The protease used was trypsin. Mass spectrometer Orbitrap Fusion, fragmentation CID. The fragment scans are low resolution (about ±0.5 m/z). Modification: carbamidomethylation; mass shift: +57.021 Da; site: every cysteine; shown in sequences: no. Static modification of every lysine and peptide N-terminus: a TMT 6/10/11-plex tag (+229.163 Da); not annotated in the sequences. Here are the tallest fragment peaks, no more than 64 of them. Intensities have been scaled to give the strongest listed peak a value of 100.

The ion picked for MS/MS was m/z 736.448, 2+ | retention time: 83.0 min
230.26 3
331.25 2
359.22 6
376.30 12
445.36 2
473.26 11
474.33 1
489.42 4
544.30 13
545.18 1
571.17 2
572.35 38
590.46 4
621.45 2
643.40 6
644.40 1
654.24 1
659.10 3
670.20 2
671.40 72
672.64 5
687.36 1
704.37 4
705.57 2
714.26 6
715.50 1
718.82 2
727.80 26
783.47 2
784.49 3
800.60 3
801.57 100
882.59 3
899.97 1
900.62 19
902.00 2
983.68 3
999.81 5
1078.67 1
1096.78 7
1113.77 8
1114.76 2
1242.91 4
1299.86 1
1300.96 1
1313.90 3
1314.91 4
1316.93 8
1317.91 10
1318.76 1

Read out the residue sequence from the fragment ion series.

At charge 2+, a precursor m/z of 736.448 gives a neutral mass of 1470.881 Da.

y ions, from the C-terminus, starting at water plus a proton (19.018):
y1 376.30: +357.28 = K(+229.16)
y2 489.42: +113.12 = L/I
y3 590.46: +101.04 = T
y4 704.37: +113.91 = N
y5 801.57: +97.20 = P
y6 900.62: +99.05 = V
y7 999.81: +99.19 = V
y8 1113.77: +113.96 = N
From the end of the y ladder to the whole peptide (MH+): 358.12 = E with the terminal +229.16

b series, reading in from the N-terminus, initial value a proton (1.007):
b1 359.22: +358.21 = E with the terminal +229.16
b2 473.26: +114.04 = N
b3 572.35: +99.09 = V
b4 671.40: +99.05 = V
b(n) 983.68: +312.28 = maybe R + R
Mass difference, last b ion to MH+ minus H2O: 470.20 = a gap that fits K(+229.16) + L/I (order open)

Sequence matched: ENVVPNTLK (theoretical mass 1470.881 Da). The ladders do not distinguish L from I.

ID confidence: very high
Peak labels:
| m/z | ion |
|---|---|
| 376.30 | y1 |
| 489.42 | y2 |
| 590.46 | y3 |
| 704.37 | y4 |
| 801.57 | y5 |
| 900.62 | y6 |
| 999.81 | y7 |
| 1113.77 | y8 |
| 359.22 | b1 |
| 473.26 | b2 |
| 572.35 | b3 |
| 671.40 | b4 |
| 983.68 | b7 |
| 784.49 | y5-NH3 |
| 1078.67 | b8-H2O |
| 331.25 | a1 |
| 445.36 | a2 |
| 544.30 | a3 |
| 643.40 | a4 |
| 727.80 | precursor-H2O^2 |
| 474.33 | b2 isotope |
| 1114.76 | y8 isotope |